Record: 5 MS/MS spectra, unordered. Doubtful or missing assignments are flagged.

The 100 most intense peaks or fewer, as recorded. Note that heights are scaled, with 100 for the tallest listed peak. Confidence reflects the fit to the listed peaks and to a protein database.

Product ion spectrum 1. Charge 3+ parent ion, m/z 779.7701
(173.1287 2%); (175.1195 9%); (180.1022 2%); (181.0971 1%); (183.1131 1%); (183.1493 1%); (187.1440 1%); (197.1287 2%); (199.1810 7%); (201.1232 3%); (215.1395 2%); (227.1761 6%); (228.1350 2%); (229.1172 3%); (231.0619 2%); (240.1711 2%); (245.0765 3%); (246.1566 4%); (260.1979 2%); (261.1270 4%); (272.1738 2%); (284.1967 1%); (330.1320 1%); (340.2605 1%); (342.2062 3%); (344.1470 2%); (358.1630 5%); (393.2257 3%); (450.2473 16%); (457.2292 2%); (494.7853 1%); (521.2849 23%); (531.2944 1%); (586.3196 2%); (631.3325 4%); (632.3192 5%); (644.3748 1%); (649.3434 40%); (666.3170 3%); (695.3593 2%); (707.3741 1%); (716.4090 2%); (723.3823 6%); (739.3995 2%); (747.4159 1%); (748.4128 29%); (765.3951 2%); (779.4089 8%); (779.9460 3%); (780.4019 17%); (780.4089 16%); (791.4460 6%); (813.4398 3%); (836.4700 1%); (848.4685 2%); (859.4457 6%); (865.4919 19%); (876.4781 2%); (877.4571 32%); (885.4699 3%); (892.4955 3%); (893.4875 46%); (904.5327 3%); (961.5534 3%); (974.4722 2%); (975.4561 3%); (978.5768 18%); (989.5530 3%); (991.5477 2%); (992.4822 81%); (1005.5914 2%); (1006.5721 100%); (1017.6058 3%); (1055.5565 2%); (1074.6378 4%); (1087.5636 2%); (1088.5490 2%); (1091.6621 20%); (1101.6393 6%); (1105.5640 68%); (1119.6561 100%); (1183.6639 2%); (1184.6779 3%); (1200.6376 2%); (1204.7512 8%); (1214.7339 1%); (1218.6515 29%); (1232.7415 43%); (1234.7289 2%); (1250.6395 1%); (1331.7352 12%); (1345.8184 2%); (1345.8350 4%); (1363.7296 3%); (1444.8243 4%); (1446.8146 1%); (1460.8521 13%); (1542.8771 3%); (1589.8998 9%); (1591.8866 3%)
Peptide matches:
- KVTQEHGILLILDEVQAGFAR	99%
Peak labels: y1 (175.1195) | y2 (246.1566) | y3 (393.2257) | y4 (450.2473) | y5 (521.2849) | y6 (649.3434) | y7 (748.4128) | y8 (877.4571) | y9 (992.4822) | y10 (1105.5640) | y11 (1218.6515) | y12 (1331.7352) | y13 (1444.8243) | b5 (586.3196) | b6 (723.3823) | b8 (893.4875) | b9 (1006.5721) | b10 (1119.6561) | b11 (1232.7415) | b12 (1345.8184) | b13 (1460.8521) | b14 (1589.8998) | y6-NH3 (632.3192) | y8-H2O (859.4457) | y9-H2O (974.4722) | y9-NH3 (975.4561) | y10-H2O (1087.5636) | y10-NH3 (1088.5490) | y11-H2O (1200.6376) | b9-NH3 (989.5530) | b9-H2O(2+) (494.7853) | b10-H2O (1101.6393) | b11-H2O (1214.7339) | b15-NH3(2+) (836.4700) | a8 (865.4919) | a9 (978.5768) | a10 (1091.6621) | a11 (1204.7512) | int. VT-CO (173.1287) | int. VT-H2O (183.1131) | int. IL-CO (199.1810) | int. VT (201.1232) | int. IL (227.1761) | int. VQ (228.1350) | int. LD (229.1172) | int. DE (245.0765) | int. GIL (284.1967) | int. ILL (340.2605) | int. ILD (342.2062) | int. DEV (344.1470) | int. LDE (358.1630) | int. LDEV (457.2292)

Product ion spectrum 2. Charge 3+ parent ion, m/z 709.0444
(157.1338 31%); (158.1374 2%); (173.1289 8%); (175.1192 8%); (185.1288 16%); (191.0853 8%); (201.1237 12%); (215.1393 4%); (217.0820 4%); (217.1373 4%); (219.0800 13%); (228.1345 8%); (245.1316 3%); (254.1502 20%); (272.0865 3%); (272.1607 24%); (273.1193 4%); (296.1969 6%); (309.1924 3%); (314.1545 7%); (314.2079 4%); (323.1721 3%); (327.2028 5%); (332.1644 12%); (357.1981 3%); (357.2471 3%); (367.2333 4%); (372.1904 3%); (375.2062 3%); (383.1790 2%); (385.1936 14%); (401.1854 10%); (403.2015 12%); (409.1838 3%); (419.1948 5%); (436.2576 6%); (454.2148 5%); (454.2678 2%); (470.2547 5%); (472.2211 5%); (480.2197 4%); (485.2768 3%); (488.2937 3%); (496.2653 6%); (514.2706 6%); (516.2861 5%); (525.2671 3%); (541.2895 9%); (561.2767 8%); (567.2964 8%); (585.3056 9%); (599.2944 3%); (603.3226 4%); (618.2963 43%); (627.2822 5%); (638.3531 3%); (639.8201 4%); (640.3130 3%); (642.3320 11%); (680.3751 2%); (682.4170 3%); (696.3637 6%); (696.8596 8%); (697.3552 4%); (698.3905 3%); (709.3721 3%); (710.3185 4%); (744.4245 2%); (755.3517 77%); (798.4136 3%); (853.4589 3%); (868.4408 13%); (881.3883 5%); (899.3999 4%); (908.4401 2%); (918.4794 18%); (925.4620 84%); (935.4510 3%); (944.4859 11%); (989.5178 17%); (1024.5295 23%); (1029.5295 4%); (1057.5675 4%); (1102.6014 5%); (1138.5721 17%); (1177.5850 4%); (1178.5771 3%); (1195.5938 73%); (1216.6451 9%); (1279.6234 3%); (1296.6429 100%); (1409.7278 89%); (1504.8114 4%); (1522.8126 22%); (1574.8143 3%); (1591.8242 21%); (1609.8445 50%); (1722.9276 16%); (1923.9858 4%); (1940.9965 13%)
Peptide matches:
- AISMLSILTGNVGIHGGNSGAR	99%
Peak labels: y1 (175.1192) | y6 (561.2767) | y7 (618.2963) | y8 (755.3517) | y9 (868.4408) | y10 (925.4620) | y11 (1024.5295) | y12 (1138.5721) | y13 (1195.5938) | y14 (1296.6429) | y15 (1409.7278) | y16 (1522.8126) | y17 (1609.8445) | y18 (1722.9276) | y20 (1940.9965) | b2 (185.1288) | b3 (272.1607) | b4 (403.2015) | b5 (516.2861) | b6 (603.3226) | y10-NH3 (908.4401) | y13-H2O (1177.5850) | y14-NH3 (1279.6234) | y14-H2O(2+) (639.8201) | y14-NH3(2+) (640.3130) | y15-H2O(2+) (696.3637) | y15-NH3(2+) (696.8596) | y16-H2O (1504.8114) | y17-H2O (1591.8242) | y18-NH3(2+) (853.4589) | y19-H2O(2+) (918.4794) | y20-NH3 (1923.9858) | b3-H2O (254.1502) | b4-H2O (385.1936) | b6-H2O (585.3056) | b7-H2O (698.3905) | a2 (157.1338) | a4 (375.2062) | a5 (488.2937) | int. IS-CO (173.1289) | int. SM-CO (191.0853) | int. IS (201.1237) | int. LT (215.1393) | int. ML-CO (217.1373) | int. SM (219.0800) | int. ML (245.1316) | int. TGN (273.1193) | int. LSI-H2O (296.1969) | int. ISM-H2O (314.1545) | int. LSI (314.2079) | int. ISM (332.1644) | int. TGNV (372.1904) | int. SMLS (419.1948) | a2 13C (158.1374) | y15-NH3(2+) 13C (697.3552)

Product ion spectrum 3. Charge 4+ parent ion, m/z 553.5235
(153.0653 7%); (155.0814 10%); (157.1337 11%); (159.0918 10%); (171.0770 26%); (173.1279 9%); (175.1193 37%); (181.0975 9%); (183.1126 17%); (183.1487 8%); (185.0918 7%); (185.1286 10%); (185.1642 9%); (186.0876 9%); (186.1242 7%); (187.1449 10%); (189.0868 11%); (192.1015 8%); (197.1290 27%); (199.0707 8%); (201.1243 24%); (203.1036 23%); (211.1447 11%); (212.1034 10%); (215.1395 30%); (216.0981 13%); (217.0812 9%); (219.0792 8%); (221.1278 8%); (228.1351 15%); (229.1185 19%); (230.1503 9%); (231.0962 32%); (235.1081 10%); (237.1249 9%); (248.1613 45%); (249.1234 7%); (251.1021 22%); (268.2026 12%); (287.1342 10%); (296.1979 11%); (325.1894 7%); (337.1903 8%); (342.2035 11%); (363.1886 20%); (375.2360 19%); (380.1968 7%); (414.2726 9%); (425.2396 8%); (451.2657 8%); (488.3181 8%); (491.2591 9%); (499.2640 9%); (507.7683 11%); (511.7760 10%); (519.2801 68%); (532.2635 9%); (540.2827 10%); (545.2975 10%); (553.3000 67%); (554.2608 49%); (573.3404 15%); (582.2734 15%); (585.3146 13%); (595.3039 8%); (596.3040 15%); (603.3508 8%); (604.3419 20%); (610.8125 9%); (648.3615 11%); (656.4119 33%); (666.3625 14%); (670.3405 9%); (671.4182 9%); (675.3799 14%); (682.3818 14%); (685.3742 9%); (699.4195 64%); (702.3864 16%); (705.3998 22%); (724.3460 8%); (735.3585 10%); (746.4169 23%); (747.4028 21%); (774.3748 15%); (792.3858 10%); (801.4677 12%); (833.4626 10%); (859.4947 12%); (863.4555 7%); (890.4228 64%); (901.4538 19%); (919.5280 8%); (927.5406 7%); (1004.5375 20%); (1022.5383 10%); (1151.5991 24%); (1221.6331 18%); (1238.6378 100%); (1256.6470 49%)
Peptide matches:
- EIHFRPELFSYGDTGVDTK	99%
Peak labels: y2 (248.1613) | y3 (363.1886) | y5 (519.2801) | y7 (735.3585) | y8 (792.3858) | b3 (380.1968) | b8 (1022.5383) | b8(2+) (511.7760) | b9(2+) (585.3146) | b10 (1256.6470) | y2-H2O (230.1503) | y8-H2O (774.3748) | b8-H2O (1004.5375) | b9-H2O (1151.5991) | b10-H2O (1238.6378) | a2 (215.1395)

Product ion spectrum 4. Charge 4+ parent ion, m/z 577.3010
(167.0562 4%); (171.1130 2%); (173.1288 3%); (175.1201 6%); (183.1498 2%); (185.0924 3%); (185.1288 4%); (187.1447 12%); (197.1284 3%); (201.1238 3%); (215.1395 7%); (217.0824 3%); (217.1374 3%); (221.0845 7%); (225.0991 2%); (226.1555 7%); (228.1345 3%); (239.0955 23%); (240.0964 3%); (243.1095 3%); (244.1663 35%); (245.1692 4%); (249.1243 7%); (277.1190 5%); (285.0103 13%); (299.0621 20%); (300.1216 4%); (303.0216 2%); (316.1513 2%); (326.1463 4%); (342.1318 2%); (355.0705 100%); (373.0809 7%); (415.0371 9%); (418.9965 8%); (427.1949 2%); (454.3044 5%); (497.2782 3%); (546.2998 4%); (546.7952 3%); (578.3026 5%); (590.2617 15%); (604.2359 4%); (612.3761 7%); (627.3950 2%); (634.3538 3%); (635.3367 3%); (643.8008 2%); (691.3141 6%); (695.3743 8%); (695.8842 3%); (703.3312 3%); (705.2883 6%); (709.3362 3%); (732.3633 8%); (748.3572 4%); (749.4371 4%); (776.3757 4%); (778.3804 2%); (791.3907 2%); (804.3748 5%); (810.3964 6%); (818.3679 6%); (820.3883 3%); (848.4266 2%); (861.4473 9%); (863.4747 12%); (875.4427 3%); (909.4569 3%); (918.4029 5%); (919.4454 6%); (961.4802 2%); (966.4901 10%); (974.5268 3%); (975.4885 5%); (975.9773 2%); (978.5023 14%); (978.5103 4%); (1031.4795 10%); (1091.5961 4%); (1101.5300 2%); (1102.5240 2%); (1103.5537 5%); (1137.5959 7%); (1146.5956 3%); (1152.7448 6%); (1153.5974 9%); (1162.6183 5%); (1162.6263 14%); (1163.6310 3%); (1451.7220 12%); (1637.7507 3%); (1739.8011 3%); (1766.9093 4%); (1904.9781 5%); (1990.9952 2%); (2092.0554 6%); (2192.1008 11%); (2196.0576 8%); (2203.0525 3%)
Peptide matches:
- ITTSHYDVGGIAIDNHGTPLPK	99%
Peak labels: y2 (244.1663) | y4 (454.3044) | y6 (612.3761) | y7 (749.4371) | y8 (863.4747) | y9 (978.5023) | y10 (1091.5961) | y10(2+) (546.2998) | y11 (1162.6183) | y14(2+) (695.3743) | y17 (1766.9093) | y18(3+) (635.3367) | y19 (1990.9952) | y20 (2092.0554) | b2 (215.1395) | b6 (703.3312) | b7 (818.3679) | b10 (1031.4795) | b19(2+) (975.4885) | y2-H2O (226.1555) | y9-NH3 (961.4802) | y17-NH3(2+) (875.4427) | b2-H2O (197.1284) | a2 (187.1447) | parent(2+) (1153.5974) | int. GGI (228.1345) | int. TSH (326.1463) | int. TTSH (427.1949) | y2 13C (245.1692) | y11 13C (1163.6310)

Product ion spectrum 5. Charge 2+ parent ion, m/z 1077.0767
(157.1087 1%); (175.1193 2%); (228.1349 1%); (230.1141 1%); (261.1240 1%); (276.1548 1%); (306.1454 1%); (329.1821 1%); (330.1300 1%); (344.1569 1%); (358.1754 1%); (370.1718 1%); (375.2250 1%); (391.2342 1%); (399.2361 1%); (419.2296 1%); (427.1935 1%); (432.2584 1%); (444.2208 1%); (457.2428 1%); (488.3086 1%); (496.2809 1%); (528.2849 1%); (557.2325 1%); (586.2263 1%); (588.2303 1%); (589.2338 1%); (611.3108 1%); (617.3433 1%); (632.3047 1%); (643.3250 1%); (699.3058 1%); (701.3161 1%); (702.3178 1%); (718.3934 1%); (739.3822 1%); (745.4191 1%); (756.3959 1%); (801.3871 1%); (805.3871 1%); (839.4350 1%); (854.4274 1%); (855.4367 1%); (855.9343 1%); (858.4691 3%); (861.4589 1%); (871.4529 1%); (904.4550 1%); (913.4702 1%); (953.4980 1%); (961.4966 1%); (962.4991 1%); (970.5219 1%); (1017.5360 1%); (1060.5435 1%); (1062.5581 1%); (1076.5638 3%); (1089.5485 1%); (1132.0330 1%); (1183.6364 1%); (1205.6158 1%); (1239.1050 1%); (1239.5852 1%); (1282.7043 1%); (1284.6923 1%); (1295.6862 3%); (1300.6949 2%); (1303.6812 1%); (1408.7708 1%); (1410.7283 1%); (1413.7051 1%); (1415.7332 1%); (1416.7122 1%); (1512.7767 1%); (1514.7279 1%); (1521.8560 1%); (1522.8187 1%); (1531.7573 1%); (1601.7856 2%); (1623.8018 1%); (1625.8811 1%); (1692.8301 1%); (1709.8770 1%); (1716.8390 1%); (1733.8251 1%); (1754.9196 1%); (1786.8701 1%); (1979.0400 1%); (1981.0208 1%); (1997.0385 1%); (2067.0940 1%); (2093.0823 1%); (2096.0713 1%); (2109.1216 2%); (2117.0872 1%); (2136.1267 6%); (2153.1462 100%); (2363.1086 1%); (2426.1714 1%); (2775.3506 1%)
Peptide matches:
- RIEELTEVPIDIISTGPDR	60%
Peak labels: y1 (175.1193) | y4 (444.2208) | y6 (632.3047) | y8 (858.4691) | y11 (1183.6364) | y12 (1282.7043) | y15 (1625.8811) | y16 (1754.9196) | y18 (1997.0385) | b3 (399.2361) | b7 (871.4529) | b8 (970.5219) | b11 (1295.6862) | b12 (1408.7708) | b13 (1521.8560) | b18 (1979.0400) | y1-H2O (157.1087) | y3-NH3 (370.1718) | y4-NH3 (427.1935) | b7-NH3 (854.4274) | b8-NH3 (953.4980) | parent (2153.1462)

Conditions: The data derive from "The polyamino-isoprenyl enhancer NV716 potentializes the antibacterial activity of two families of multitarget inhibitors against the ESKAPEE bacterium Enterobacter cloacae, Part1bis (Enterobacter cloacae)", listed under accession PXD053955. The origin of the sample is Enterobacter cloacae. Digestion of the proteins employed trypsin. Instrument | Q Exactive Plus. Charge deconvolution was applied to those fragments whose charge was readable.